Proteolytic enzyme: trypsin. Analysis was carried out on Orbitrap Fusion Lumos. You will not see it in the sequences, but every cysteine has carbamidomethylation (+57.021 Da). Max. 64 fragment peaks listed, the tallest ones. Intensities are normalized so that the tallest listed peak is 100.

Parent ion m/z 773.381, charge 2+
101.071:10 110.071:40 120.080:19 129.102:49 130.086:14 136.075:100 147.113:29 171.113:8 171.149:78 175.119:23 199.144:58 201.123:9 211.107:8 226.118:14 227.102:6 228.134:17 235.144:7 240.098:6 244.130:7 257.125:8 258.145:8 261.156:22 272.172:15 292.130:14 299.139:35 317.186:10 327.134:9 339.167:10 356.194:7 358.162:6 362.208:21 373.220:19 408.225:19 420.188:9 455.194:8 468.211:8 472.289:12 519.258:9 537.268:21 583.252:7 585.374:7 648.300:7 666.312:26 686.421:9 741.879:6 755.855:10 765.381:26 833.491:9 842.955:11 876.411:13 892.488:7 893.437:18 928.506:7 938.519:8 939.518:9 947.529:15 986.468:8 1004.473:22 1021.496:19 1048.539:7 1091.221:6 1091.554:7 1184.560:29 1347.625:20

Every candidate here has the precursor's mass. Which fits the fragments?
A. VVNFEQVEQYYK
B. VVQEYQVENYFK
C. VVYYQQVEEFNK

C; VVYYQQVEEFNK. The counts of b and y ions that match are 3 for A, 3 for B and 12 for C.

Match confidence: 99%
Peak annotations: 136.075 immonium Y, 171.149 a2, 199.144 b2, 129.102 y1-H2O, 299.139 int. YY-CO, 1184.560 y9, 147.113 y1, 666.312 y5, 765.381 y6, 261.156 y2, 1004.473 y8-NH3, 537.268 y4, 362.208 b3, 1347.625 y10, 120.080 immonium F, 1021.496 y8, 408.225 y3, 893.437 y7, 228.134 int. QV, 130.086 y1-NH3, 292.130 int. YQ, 876.411 y7-NH3, 101.071 immonium Q, 519.258 y4-H2O, 327.134 int. YY, 420.188 int. YQQ, 455.194 int. YYQ, 257.125 int. QQ, 244.130 y2-NH3, 583.252 int. YYQQ, 648.300 y5-H2O, 356.194 int. QQV, 358.162 int. VEE